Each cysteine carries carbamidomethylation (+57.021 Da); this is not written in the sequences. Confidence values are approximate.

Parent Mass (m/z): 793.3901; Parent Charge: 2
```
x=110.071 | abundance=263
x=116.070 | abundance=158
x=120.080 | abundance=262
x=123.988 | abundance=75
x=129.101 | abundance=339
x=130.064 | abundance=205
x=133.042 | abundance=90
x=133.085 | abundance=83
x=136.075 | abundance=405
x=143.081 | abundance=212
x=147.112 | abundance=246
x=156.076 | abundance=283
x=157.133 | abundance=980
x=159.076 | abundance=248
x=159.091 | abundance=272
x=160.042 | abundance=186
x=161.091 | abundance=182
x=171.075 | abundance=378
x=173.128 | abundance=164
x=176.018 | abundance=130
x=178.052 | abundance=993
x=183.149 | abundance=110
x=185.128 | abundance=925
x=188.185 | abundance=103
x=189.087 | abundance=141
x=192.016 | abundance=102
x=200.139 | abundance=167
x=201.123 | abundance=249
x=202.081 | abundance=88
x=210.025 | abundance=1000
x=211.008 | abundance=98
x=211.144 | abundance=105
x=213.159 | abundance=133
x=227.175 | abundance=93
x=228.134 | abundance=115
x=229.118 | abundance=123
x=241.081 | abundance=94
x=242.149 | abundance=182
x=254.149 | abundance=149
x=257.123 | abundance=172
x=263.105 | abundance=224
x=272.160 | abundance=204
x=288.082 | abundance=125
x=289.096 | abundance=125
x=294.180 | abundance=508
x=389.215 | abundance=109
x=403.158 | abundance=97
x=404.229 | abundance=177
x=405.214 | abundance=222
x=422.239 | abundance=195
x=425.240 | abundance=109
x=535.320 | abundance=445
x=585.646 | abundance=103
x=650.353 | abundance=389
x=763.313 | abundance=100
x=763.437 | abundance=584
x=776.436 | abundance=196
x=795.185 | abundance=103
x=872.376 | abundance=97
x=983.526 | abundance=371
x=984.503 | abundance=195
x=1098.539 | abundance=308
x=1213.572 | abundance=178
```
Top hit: LASTDDGYIDLQFK
Reliability: very high, 99%
Modifications: none
Molecular formula: C71H108N16O25
Calculated mass: 1584.7672 Da
Error: -0.9 ppm
Intensity explained: 56%
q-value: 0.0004
Species: Mus musculus
Order taken from the database: L1-A2, G7-Y8
Fragment matches: {"120.080": "Imm-F", "129.101": "y1-H2O", "136.075": "Imm-Y", "147.112": "y1", "157.133": "a2", "159.076": "internal AS", "161.091": "internal ST-CO", "171.075": "internal ST-H2O", "185.128": "b2", "189.087": "internal ST", "201.123": "internal ID-CO", "229.118": "internal ID", "242.149": "internal LQ", "254.149": "b3-H2O", "272.160": "b3", "288.082": "internal DDG", "294.180": "y2", "389.215": "internal LQF", "404.229": "y3-H2O", "405.214": "y3-NH3", "422.239": "y3", "535.320": "y4", "650.353": "y5", "763.437": "y6", "983.526": "y8", "1098.539": "y9", "1213.572": "y10"}

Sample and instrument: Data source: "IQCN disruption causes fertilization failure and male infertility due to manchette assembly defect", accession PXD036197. Taxon: Mus musculus. Experimental condition: strain: C57BL/6J; material: testis; time: 8 weeks of age; extract: calmodulin immunoprecipitation eluate. enzyme=trypsin. The data come from Q Exactive HF. Multiply charged fragments may be listed at their singly charged m/z, since the data were charge-deconvoluted.